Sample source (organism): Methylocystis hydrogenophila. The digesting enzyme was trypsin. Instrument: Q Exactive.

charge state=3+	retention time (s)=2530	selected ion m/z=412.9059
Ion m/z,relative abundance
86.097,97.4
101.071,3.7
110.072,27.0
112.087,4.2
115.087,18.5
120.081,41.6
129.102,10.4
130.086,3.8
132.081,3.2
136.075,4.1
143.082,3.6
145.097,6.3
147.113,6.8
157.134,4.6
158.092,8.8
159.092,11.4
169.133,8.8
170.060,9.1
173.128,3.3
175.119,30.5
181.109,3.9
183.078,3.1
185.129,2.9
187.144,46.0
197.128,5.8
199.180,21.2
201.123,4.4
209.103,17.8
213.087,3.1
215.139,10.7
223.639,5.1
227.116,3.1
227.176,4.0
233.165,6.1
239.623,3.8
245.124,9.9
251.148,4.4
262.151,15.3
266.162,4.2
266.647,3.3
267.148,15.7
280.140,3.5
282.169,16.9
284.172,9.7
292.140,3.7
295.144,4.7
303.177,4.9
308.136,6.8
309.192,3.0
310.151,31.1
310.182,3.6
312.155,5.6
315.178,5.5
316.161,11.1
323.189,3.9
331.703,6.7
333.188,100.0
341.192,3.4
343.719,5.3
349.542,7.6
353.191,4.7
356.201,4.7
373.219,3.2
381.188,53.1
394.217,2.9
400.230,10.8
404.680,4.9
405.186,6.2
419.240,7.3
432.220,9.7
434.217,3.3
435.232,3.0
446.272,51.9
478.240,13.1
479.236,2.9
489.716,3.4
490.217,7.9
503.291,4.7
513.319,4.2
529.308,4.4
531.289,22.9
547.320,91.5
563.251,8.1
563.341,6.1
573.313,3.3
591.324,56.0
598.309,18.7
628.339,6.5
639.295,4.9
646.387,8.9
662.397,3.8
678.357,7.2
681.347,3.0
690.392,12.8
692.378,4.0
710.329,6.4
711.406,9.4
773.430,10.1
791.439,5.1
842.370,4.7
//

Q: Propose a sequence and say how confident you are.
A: TAHAPIVTIASR (0.99)

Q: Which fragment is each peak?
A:
86.097	imm(L/I)
110.072	imm(H)
112.087	imm(R-NH3)
145.097	a_2
157.134	internal IA-CO
158.092	y_1-NH3
173.128	internal VT-CO
175.119	y_1
181.109	internal AH-CO
185.129	internal IA
187.144	internal TI-CO
197.128	internal TI-H2O
201.123	internal VT
209.103	internal AH
215.139	internal TI
223.639	y_4²⁺
239.623	b_5²⁺
245.124	y_2-NH3
262.151	y_2
280.140	internal AHA
292.140	b_3-H2O
310.151	b_3
315.178	y_3-H2O
316.161	y_3-NH3
333.188	y_3
353.191	a_4
381.188	b_4
419.240	internal HAPI
446.272	y_4
478.240	b_5
529.308	y_5-H2O
547.320	y_5
573.313	b_6-H2O
591.324	b_6
646.387	y_6
662.397	a_7
690.392	b_7
773.430	b_8-H2O
791.439	b_8

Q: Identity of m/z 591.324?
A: The peak at m/z 591.324 is assigned to b_6, which represents the first 6 residues (TAHAPI), charge 1+.